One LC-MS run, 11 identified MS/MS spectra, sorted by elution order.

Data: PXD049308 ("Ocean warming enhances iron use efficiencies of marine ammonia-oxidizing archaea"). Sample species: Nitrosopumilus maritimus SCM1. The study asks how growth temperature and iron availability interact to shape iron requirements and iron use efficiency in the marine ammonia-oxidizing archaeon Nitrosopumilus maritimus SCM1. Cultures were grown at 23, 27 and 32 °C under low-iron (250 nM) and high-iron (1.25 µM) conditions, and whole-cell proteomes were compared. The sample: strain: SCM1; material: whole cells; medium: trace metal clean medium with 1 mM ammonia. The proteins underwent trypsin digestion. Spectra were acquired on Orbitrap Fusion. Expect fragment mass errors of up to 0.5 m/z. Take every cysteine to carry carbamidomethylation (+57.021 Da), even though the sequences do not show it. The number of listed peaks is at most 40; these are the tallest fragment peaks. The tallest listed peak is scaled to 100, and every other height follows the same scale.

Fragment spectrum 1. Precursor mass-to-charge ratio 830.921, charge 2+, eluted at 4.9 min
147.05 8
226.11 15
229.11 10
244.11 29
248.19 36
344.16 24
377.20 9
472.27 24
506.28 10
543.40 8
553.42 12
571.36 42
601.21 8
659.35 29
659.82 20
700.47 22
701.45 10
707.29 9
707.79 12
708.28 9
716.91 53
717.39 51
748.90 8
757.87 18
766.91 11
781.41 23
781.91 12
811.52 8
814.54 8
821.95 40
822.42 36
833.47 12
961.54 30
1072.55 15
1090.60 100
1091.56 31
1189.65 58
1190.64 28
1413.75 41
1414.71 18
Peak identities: 147.05 is y1, 229.11 is b2, 248.19 is y2, 344.16 is b3, 377.20 is y3, 472.27 is b4, 506.28 is y4, 543.40 is a5, 553.42 is b5-H2O, 571.36 is b5, 659.35 is y11++, 700.47 is b6, 701.45 is b6 isotope, 716.91 is y12++, 757.87 is b13++, 781.41 is y13++, 811.52 is b7-H2O, 814.54 is y7-H2O, 821.95 is precursor-H2O++, 961.54 is y8, 1072.55 is y9-H2O, 1090.60 is y9, 1091.56 is y9 isotope, 1189.65 is y10, 1190.64 is y10 isotope, 1413.75 is b12
Top hit: VEDKVEEPTKEETK (very strong)
Bonds covered: 10 of 13
Protein match: Large ribosomal subunit protein eL31 (rpl31e, A9A1I0)
Protein positions: 101-114
Species: Nitrosopumilus maritimus
Precursor neutral mass: 1659.827 Da

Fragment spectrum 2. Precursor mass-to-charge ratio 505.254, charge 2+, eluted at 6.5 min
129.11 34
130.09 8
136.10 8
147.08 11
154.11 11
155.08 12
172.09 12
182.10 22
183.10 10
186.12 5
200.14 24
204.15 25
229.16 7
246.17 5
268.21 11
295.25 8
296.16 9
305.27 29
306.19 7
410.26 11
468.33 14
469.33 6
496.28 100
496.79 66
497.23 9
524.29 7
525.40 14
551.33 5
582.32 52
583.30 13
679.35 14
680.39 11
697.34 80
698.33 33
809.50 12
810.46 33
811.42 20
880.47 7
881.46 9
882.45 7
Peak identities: 129.11 is y1-H2O, 136.10 is Y immonium, 147.08 is y1, 172.09 is a2, 182.10 is b2-H2O, 186.12 is y2-H2O, 200.14 is b2, 204.15 is y2, 295.25 is b3-H2O, 296.16 is b3-NH3, 305.27 is y3, 410.26 is b4-H2O, 468.33 is y4, 469.33 is y4 isotope, 496.28 is precursor-H2O++, 524.29 is b6-H2O, 525.40 is y5, 582.32 is y6, 583.30 is y6 isotope, 679.35 is y7-H2O, 697.34 is y7, 698.33 is y7 isotope, 810.46 is y8, 811.42 is y8 isotope, 881.46 is y9
Top hit: QAIDGGYTGK (very strong)
Bonds covered: 9 of 9
Protein match: Putative [LysW]-aminoadipate/[LysW]-glutamate kinase (lysZ, A9A1K7)
Protein positions: 126-135
Species: Nitrosopumilus maritimus
Precursor neutral mass: 1008.493 Da

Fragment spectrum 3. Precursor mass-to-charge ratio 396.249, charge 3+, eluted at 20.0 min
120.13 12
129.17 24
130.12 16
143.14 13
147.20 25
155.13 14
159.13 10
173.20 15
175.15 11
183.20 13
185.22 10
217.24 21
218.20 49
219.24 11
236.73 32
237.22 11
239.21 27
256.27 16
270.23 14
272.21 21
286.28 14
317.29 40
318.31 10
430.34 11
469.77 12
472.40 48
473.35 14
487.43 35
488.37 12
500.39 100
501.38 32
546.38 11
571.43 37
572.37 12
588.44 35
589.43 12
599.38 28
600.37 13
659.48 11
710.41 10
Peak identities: 120.13 is F immonium, 147.20 is y1, 218.20 is y2, 239.21 is b2-NH3, 256.27 is b2, 317.29 is y3, 430.34 is y4, 472.40 is a4, 487.43 is y5, 488.37 is y5 isotope, 500.39 is b4, 501.38 is b4 isotope, 588.44 is y6, 589.43 is y6 isotope, 599.38 is b5, 600.37 is b5 isotope
Top hit: VRPFVTGIVAK (very strong)
Bonds covered: 8 of 10
Protein match: phenylalanine--tRNA ligase (Nmar_1488, A9A4T0)
Protein positions: 95-105
Species: Nitrosopumilus maritimus
Precursor neutral mass: 1185.725 Da

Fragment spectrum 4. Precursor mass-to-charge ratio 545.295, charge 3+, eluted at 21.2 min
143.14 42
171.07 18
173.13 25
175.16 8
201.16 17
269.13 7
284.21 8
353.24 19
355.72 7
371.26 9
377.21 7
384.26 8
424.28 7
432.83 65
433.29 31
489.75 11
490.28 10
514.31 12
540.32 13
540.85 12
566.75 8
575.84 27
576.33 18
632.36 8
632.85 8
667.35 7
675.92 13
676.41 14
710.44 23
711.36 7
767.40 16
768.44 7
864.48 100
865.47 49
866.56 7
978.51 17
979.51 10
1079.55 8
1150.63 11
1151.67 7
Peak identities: 143.14 is a2, 171.07 is b2, 175.16 is y1, 284.21 is b3, 353.24 is b4-H2O, 355.72 is y6++, 371.26 is b4, 377.21 is y3, 432.83 is y8++, 489.75 is y9++, 514.31 is y4, 540.32 is y10++, 566.75 is y11-H2O++, 575.84 is y11++, 632.36 is y12++, 675.92 is y13++, 710.44 is y6, 711.36 is y6 isotope, 767.40 is y7, 768.44 is y7 isotope, 864.48 is y8, 865.47 is y8 isotope, 978.51 is y9, 979.51 is y9 isotope, 1079.55 is y10, 1150.63 is y11, 1151.67 is y11 isotope
Top hit: GIISIATNPGPVHSDR (very strong)
Bonds covered: 12 of 15
Protein match: Short-chain dehydrogenase/reductase SDR (Nmar_1043, A9A3K7)
Protein positions: 188-203
Species: Nitrosopumilus maritimus
Precursor neutral mass: 1632.863 Da

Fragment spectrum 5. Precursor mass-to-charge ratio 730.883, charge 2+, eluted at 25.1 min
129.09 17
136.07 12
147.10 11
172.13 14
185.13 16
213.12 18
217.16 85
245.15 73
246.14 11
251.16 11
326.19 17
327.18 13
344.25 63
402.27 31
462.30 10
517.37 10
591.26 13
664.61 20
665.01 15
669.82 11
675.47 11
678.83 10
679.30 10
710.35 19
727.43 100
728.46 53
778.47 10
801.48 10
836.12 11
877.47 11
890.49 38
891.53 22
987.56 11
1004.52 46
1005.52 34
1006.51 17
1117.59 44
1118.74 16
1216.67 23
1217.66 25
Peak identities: 129.09 is y1-H2O, 136.07 is Y immonium, 147.10 is y1, 217.16 is a2, 245.15 is b2, 326.19 is b3-H2O, 344.25 is b3, 402.27 is y4, 710.35 is y7-NH3, 727.43 is y7, 728.46 is y7 isotope, 890.49 is y8, 891.53 is y8 isotope, 987.56 is y9-NH3, 1004.52 is y9, 1005.52 is y9 isotope, 1117.59 is y10, 1118.74 is y10 isotope, 1216.67 is y11
Top hit: MIVLNYPNNPTGK (very strong)
Bonds covered: 7 of 12
Protein match: Aminotransferase (Nmar_0546, A9A229)
Protein positions: 243-255
Species: Nitrosopumilus maritimus
Precursor neutral mass: 1459.751 Da

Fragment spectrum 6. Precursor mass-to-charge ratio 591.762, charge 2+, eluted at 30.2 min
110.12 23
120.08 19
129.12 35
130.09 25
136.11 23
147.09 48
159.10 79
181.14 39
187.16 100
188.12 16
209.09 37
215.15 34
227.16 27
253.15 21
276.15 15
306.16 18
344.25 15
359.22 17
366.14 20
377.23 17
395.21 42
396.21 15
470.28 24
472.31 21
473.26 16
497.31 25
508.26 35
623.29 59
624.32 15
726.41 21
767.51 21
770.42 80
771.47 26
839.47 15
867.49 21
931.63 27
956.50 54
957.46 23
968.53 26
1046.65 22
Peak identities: 120.08 is F immonium, 129.12 is y1-H2O, 147.09 is y1, 159.10 is W immonium, 209.09 is b2-H2O, 227.16 is b2, 276.15 is y2, 359.22 is y3-H2O, 377.23 is y3, 395.21 is b3-H2O, 396.21 is b3-H2O isotope, 508.26 is y4, 623.29 is y5, 624.32 is y5 isotope, 770.42 is y6, 771.47 is y6 isotope, 956.50 is y7, 957.46 is y7 isotope
Top hit: EPWFDMTEK (very strong)
Bonds covered: 7 of 8
Protein match: Citrate synthase (Nmar_1099, A9A4L7)
Protein positions: 284-292
Species: Nitrosopumilus maritimus
Precursor neutral mass: 1181.509 Da

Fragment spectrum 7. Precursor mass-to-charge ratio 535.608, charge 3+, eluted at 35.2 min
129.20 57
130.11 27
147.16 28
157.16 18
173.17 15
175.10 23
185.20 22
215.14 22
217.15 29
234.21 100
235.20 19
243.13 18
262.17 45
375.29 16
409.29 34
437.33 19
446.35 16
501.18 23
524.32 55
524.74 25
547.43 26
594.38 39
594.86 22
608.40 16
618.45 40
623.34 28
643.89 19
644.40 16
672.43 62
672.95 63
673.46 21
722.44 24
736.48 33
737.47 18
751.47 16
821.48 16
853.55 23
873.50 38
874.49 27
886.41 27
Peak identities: 129.20 is y1-H2O, 147.16 is y1, 234.21 is a2, 262.17 is y2 or b2, 409.29 is y3, 437.33 is y7++, 524.32 is y4, 594.38 is y10++, 623.34 is y5, 643.89 is y11++, 672.43 is y12++ or b12++, 736.48 is y6, 737.47 is y6 isotope, 873.50 is y7, 874.49 is y7 isotope
Top hit: NFGVNSLHIVDFDK (very strong)
Bonds covered: 8 of 13
Protein match: Oxidoreductase domain protein (Nmar_0136, A9A1R5)
Protein positions: 31-44
Species: Nitrosopumilus maritimus
Precursor neutral mass: 1603.802 Da

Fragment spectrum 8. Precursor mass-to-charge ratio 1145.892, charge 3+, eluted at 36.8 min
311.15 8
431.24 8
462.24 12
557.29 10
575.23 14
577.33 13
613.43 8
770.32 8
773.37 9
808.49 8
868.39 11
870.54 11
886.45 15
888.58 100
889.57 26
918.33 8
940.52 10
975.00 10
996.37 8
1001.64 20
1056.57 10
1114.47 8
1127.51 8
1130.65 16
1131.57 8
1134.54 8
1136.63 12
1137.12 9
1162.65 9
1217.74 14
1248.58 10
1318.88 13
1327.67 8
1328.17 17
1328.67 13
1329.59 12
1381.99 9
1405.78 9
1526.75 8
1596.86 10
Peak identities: 431.24 is b4, 462.24 is y4, 557.29 is b6-H2O, 575.23 is b6, 577.33 is y5, 773.37 is b8, 868.39 is b9-H2O, 870.54 is y8-H2O, 886.45 is b9, 888.58 is y8, 889.57 is y8 isotope, 1001.64 is y9, 1130.65 is y10, 1131.57 is y10 isotope, 1217.74 is y11, 1318.88 is y12, 1405.78 is y13, 1596.86 is b17-H2O
Top hit: SDLDGSPTINIGSGSNVEATDSTSEIPTIDTITK (strong)
Bonds covered: 12 of 33
Protein match: Nucleic acid binding OB-fold tRNA/helicase-type (Nmar_0089, A9A128)
Protein positions: 146-179
Species: Nitrosopumilus maritimus
Precursor neutral mass: 3434.654 Da

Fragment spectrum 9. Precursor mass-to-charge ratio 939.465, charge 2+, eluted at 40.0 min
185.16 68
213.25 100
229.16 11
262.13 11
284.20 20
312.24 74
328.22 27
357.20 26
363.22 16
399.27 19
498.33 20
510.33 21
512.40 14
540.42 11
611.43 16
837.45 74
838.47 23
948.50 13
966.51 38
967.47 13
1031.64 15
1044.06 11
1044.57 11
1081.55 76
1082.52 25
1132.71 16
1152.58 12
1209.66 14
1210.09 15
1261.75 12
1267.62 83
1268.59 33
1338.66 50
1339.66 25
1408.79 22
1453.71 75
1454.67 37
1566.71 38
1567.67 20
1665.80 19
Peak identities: 185.16 is a2, 213.25 is b2, 284.20 is a3, 312.24 is b3, 363.22 is y3, 510.33 is y4, 512.40 is a5, 540.42 is b5, 611.43 is b6, 837.45 is y7, 838.47 is y7 isotope, 948.50 is y8-H2O, 966.51 is y8, 967.47 is y8 isotope, 1081.55 is y9, 1082.52 is y9 isotope, 1267.62 is y10, 1268.59 is y10 isotope, 1338.66 is y11, 1339.66 is y11 isotope, 1453.71 is y12, 1454.67 is y12 isotope, 1566.71 is y13, 1567.67 is y13 isotope, 1665.80 is y14
Top hit: IVVLDAWDEPTEFSEK (very strong)
Bonds covered: 10 of 15
Protein match: Histidine kinase (Nmar_0920, A9A2A5)
Protein positions: 209-224
Species: Nitrosopumilus maritimus
Precursor neutral mass: 1876.915 Da

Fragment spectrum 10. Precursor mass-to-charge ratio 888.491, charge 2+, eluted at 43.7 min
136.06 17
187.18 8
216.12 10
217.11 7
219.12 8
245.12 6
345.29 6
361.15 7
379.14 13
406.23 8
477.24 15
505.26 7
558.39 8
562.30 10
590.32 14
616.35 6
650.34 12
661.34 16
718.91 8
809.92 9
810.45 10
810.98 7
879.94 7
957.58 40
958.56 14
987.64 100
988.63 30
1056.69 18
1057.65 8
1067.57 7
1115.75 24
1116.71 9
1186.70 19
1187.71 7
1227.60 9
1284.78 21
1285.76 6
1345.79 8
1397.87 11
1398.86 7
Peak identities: 219.12 is b2, 345.29 is y3, 477.24 is b4, 558.39 is y10++, 562.30 is a5, 590.32 is b5, 661.34 is b6, 987.64 is y9, 988.63 is y9 isotope, 1115.75 is y10, 1116.71 is y10 isotope, 1186.70 is y11, 1187.71 is y11 isotope
Top hit: AFEELAKPFGILDVAR (strong)
Bonds covered: 6 of 15
Protein match: Acetolactate synthase small subunit (Nmar_1071, A9A4I9)
Protein positions: 134-149
Species: Nitrosopumilus maritimus
Precursor neutral mass: 1774.967 Da

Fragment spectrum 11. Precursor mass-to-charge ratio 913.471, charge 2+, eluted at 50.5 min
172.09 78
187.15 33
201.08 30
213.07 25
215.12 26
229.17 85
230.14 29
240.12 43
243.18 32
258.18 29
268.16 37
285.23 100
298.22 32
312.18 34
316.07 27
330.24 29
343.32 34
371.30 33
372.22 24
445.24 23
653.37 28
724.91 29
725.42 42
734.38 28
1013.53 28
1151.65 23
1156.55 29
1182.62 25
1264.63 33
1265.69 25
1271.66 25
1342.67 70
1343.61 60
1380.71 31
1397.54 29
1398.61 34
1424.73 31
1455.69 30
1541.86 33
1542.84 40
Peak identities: 172.09 is b2, 268.16 is b3-NH3, 285.23 is b3, 724.91 is b14-H2O++, 1151.65 is b11, 1264.63 is b12, 1265.69 is b12 isotope, 1541.86 is y14, 1542.84 is y14 isotope
Top hit: NGISNTNISHILDSLEV (strong)
Bonds covered: 4 of 16
Protein match: Pyruvate ferredoxin/flavodoxin oxidoreductase, beta subunit (Nmar_0414, A9A5B1)
Protein positions: 304-320
Species: Nitrosopumilus maritimus
Precursor neutral mass: 1824.927 Da